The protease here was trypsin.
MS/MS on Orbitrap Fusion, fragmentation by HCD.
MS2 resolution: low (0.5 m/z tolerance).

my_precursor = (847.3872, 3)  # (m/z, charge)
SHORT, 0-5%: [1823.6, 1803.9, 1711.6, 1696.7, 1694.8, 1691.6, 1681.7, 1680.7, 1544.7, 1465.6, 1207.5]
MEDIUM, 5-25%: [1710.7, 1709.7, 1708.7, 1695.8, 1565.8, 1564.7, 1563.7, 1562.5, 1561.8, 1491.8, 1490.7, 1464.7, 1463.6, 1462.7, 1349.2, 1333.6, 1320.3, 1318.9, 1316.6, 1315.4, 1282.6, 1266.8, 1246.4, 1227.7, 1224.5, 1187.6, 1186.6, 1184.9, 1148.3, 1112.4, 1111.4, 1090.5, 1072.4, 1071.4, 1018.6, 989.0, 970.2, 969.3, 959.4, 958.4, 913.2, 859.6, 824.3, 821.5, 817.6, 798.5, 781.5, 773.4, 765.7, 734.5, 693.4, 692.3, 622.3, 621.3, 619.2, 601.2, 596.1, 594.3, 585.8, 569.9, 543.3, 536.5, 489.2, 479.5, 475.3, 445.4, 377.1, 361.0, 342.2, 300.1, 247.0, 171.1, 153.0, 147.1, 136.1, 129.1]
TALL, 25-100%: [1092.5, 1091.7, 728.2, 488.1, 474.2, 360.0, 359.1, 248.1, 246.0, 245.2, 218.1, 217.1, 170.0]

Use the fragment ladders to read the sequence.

The precursor at m/z 847.3872, charge 3+, has a neutral mass of 2539.140 Da.

The y ladder begins at 19.018 (water plus a proton) and is read from the C-terminus:
y1 147.1: +128.1 = K/Q
y2 248.1: +101.0 = T
y3 377.1: +129.0 = E
y4 474.2: +97.1 = P
y5 621.3: +147.1 = F
y6 692.3: +71.0 = A
y8 958.4: +266.1 = perhaps C + Y, or E + H (order unknown)
y9 1071.4: +113.0 = L/I
y10 1186.6: +115.2 = D
y11 1315.4: +128.8 = E
y12 1462.7: +147.3 = F
y13 1563.7: +101.0 = T
y14 1694.8: +131.1 = M
Difference between MH+ and the last y ion: 845.3 = unidentified residues

b fragments, read from the N-terminus, starting with one proton (1.007):
b2 246.0: +245.0 = perhaps M + N (order unknown)
b3 359.1: +113.1 = L/I

Given the precursor mass, the b ion at 359.1 and the y ion at 1694.8 break bonds that are 487.3 apart: unidentified residues

Reading, N- to C-terminus: [245.0 Da]L[487.3 Da]MTFEDL[266.1 Da]AFPET(K/Q) (unresolved stretches are given as masses). Each L may be isoleucine.

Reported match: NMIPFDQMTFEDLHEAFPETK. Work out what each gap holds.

The gap of 245.0 is NM, calculated 245.083.
The gap of 487.3 is PFDQ, calculated 487.207.
The gap of 266.1 is HE, calculated 266.102.
The peptide's calculated mass is 2539.140 Da.

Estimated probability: 0.99
Peak annotations:
ion	m/z
y_1-H2O	129.1
y_1	147.1
a_2	218.1
b_2	246.0
y_2	248.1
b_3-NH3	342.2
b_3	359.1
y_3	377.1
y_4	474.2
y_4 isotope	475.3
y_9++	536.5
y_5	621.3
y_6	692.3
y_18+++	728.2
y_19+++	765.7
y_13-H2O++	773.4
y_8	958.4
b_8-H2O	959.4
y_16++	969.3
y_9	1071.4
y_18++	1091.7
y_19++	1148.3
y_10	1186.6
y_10 isotope	1187.6
b_10-H2O	1207.5
y_11	1315.4
y_11 isotope	1316.6
y_12	1462.7
y_12 isotope	1463.6
y_13	1563.7
y_14	1694.8